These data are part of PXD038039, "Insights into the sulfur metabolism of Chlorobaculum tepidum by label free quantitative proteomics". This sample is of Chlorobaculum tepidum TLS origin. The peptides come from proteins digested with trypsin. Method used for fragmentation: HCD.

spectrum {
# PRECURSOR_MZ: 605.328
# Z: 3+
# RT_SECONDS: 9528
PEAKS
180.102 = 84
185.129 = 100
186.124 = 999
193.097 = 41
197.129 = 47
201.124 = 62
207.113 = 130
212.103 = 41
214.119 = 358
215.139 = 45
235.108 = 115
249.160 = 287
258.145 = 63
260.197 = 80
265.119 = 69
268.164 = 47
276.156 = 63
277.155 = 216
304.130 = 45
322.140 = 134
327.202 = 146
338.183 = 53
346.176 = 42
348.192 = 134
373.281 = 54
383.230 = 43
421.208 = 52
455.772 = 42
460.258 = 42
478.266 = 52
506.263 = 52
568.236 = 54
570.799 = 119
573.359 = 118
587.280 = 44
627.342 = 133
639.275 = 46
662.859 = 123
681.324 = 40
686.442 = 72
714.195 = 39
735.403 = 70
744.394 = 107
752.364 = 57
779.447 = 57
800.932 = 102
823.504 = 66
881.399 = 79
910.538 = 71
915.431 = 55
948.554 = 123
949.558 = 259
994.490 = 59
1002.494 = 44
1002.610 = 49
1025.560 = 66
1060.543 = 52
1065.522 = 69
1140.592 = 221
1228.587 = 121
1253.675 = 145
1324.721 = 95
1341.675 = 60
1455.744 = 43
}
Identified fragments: int AL 185.13; a2 186.12; int YA-CO 207.11; b2 214.12; int YA 235.11; int LY-CO 249.16; y2 260.20; int LY 277.16; b3 327.20; int SHI 338.18; int LYA 348.19; y3 373.28; y8 2+ 455.77; y10 2+ 570.80; y5 573.36; y11 2+ 627.34; y12 2+ 662.86; y6 686.44; y13 2+ 744.39; y14 2+ 800.93; y7 823.50; y8 910.54; y9 1025.56; y10 1140.59; y11 1253.68; y12 1324.72
Leading candidate: NVLYALDDSHIAELIK
Probability correct: 0.99
Modified residues: none; Chemical formula: C82H132N20O26; Monoisotopic mass: 1812.9622 Da; Cleavages seen: 12 of 15; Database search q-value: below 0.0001; Observed mass: 1812.962 Da; Order not fixed by the main ion series: N1-V2, A12-E13, I15-K16